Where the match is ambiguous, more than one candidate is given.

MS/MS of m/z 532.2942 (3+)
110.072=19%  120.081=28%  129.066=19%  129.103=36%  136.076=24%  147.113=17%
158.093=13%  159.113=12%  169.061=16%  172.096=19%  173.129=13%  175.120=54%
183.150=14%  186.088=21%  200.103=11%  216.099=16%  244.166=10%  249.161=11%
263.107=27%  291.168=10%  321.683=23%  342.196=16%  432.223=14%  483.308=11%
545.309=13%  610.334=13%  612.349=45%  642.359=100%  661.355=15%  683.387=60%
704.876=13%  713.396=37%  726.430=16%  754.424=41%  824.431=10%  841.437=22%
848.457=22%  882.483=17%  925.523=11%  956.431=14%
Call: RQVVEAAQAPIQER
Posterior probability: 0.99
Mods: none; Theoretical neutral mass: 1593.8587 Da; Precursor error: +1.3 ppm; Intensity explained: 53%; Backbone bonds with an ion: 9 of 13; From protein: Ladinin-1 (LAD1, O00515); Position in protein: 99-112; Species: Homo sapiens
Ion assignments: y1-NH3 = 158.093, y1 = 175.120, internal AQ = 200.103, y5++ = 321.683, b6++ = 342.196, y3 = 432.223, b4 = 483.308, y4 = 545.309, b5 = 612.349, y5 = 642.359, b6 = 683.387, y6 = 713.396, a7 = 726.430, b7 = 754.424, y7-NH3 = 824.431, b8 = 882.483

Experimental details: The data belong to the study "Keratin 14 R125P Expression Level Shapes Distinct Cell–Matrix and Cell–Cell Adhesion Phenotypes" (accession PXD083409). Organism(s): Homo sapiens. Recorded for this sample: material: integrin adhesion complexes from keratinocytes; time: 72 h culture; extract: DTBP-crosslinked integrin adhesion complex isolation, in-gel trypsin digestion. For digestion, trypsin was used. Run on Q Exactive HF.